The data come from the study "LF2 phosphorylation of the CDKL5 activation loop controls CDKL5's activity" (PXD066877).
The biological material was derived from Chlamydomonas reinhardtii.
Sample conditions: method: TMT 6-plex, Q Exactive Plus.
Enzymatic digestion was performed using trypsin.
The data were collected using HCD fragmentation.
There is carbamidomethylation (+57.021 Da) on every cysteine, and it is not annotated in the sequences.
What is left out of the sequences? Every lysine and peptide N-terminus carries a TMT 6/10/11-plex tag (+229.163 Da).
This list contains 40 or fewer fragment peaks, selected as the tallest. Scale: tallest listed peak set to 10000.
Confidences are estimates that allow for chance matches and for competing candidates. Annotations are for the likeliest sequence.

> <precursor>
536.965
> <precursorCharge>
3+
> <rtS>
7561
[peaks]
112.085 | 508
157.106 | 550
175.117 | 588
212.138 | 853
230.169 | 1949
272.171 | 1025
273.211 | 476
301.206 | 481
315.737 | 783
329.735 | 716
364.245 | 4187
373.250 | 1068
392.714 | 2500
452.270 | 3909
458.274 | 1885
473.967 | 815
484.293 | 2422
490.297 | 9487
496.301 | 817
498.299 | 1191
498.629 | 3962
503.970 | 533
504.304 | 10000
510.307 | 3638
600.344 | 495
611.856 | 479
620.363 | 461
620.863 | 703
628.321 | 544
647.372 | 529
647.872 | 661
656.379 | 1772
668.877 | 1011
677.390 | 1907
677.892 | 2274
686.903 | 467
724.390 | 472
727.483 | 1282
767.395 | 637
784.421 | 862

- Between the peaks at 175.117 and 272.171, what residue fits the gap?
  Gap of 97.054 observed, consistent with residue mass 97.053 for proline (P).

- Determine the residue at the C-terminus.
  Arginine, i.e. R.

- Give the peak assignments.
  175.117 [y_1 +R] | 272.171 [y_2 +P] | 784.421 [y_6] | 392.714 [y_6(2+)] | 301.206 [b_1 +A] | 329.735 [b_2(2+) +K] | 157.106 [y_1-H2O] | 510.307 [y_4-NH3] | 767.395 [y_6-NH3] | 727.483 [b_3-H3PO4] | 364.245 [b_3-H3PO4(2+)] | 273.211 [a_1] | 504.304 [precursor-H3PO4(3+)] | 112.085 [imm(R-NH3)] | 230.169 [whole tag]

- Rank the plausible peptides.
  AKS(ph)PCVRPR
Estimated confidence: near certain

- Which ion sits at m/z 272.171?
  The identity of the m/z 272.171 peak is y_2: the last 2 residues (PR), charge 1+.

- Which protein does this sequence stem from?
  Uncharacterized protein (CHLRE_01g049300v5, A0A2K3E7X6), residues 415 to 423.

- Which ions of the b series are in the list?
  b1 and b2.

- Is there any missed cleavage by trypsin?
  1; cleavage was missed after K2.